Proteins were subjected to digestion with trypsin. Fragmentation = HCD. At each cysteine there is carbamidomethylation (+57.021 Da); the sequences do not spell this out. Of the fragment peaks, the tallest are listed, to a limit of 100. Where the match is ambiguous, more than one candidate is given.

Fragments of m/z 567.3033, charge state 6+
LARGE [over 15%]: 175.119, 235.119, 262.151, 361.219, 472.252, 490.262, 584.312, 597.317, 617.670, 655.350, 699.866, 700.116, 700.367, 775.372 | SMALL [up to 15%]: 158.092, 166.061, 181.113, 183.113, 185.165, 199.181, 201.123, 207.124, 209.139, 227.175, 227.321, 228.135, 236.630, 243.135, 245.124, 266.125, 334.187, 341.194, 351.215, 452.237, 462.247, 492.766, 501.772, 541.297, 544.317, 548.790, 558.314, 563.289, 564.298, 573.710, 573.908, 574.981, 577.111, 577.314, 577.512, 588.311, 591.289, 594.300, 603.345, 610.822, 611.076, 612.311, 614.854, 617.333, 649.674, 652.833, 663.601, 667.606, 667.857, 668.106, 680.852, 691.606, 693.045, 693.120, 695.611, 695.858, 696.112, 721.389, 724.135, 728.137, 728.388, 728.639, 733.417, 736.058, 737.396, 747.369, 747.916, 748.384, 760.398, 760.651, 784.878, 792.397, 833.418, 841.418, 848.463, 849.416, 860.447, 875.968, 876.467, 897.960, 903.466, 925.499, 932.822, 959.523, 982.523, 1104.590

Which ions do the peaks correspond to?
175.119 -> y1, 262.151 -> y2, 361.219 -> y3, 181.113 -> y3²⁺, 490.262 -> y4, 603.345 -> y5, 860.447 -> y7, 959.523 -> y8, 548.790 -> y9²⁺, 597.317 -> y10²⁺, 1104.590 -> y29³⁺, 341.194 -> b3, 612.311 -> b6, 775.372 -> b7, 903.466 -> b8, 452.237 -> b8²⁺, 501.772 -> b9²⁺, 558.314 -> b10²⁺, 614.854 -> b11²⁺, 541.297 -> b15³⁺, 875.968 -> b16²⁺, 584.312 -> b16³⁺, 925.499 -> b17²⁺, 617.333 -> b17³⁺, 982.523 -> b18²⁺, 655.350 -> b18³⁺, 693.045 -> b19³⁺, 736.058 -> b20³⁺, 932.822 -> b25³⁺, 158.092 -> y1-NH3, 245.124 -> y2-NH3, 472.252 -> y4-H2O, 236.630 -> y4-H2O²⁺, 588.311 -> y10-H2O²⁺, 652.833 -> y11-H2O²⁺, 594.300 -> b6-H2O, 492.766 -> b9-H2O²⁺, 564.298 -> prec-H2O⁶⁺, 199.181 -> int(IL-CO), 207.124 -> int(PH-CO), 227.175 -> int(IL), 228.135 -> int(NL), 235.119 -> int(PH), 243.135 -> int(LE), 266.125 -> int(HQ), 334.187 -> int(PHV), 351.215 -> int(PRP), 462.247 -> int(PHVQ), 591.289 -> int(PHVQE), 617.670 -> b17³⁺ iso1, 876.467 -> b16²⁺ iso1

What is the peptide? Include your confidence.
SPRPSSYKVILGAHQEVNLEPHVQEIEVSR [near certain]

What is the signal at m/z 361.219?
The ion y3 accounts for m/z 361.219: the last 3 residues (VSR), charge 1+.